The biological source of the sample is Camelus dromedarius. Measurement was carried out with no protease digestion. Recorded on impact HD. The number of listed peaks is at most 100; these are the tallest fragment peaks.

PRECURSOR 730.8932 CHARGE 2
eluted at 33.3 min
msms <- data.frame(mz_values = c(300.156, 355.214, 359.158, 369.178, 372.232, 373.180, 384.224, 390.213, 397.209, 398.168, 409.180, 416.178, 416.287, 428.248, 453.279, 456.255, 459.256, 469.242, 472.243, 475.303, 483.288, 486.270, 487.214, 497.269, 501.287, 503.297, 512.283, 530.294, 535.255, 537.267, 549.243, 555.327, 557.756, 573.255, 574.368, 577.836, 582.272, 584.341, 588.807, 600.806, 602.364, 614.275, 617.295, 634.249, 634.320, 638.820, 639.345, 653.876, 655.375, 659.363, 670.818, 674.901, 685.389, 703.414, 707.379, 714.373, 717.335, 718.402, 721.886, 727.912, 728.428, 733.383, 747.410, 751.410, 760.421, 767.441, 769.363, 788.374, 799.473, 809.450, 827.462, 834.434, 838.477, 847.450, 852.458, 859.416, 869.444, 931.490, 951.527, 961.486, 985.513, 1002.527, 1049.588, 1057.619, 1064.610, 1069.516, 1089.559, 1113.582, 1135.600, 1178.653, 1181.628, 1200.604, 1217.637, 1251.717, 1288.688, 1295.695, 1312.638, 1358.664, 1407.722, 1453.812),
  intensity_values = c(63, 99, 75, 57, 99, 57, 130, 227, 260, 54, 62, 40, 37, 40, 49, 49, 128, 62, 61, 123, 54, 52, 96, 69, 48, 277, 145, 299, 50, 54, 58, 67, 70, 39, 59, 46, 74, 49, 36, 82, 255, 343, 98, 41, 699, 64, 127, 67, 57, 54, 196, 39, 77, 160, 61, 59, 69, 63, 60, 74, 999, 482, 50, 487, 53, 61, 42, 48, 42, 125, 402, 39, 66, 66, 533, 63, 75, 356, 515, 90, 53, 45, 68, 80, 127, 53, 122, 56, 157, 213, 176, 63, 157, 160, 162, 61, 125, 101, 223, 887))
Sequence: TAAKSAPSIPKENF, near certain, 99%
PTMs: none
Molecular formula: C65H105N17O21
Calculated monoisotopic mass: 1459.7671 Da
Matched intensity: 24%
Protein match: Malate dehydrogenase (Cadr_000018231, A0A5N4D7Q9)
Taxon: Camelus dromedarius
Neutral mass: 1459.772 Da
Assigned peaks:
537.267: y4
634.320: y5
747.410: y6
834.434: y7
931.490: y8
1002.527: y9
1089.559: y10
1288.688: y12
459.256: b5
530.294: b6
714.373: b8
827.462: b9
1295.695: b13
617.295: y5-NH3
512.283: b6-H2O
809.450: b9-H2O
639.345: b13-H2O++
799.473: a9
721.886: p-H2O++
384.224: int KSAP
469.242: int PKEN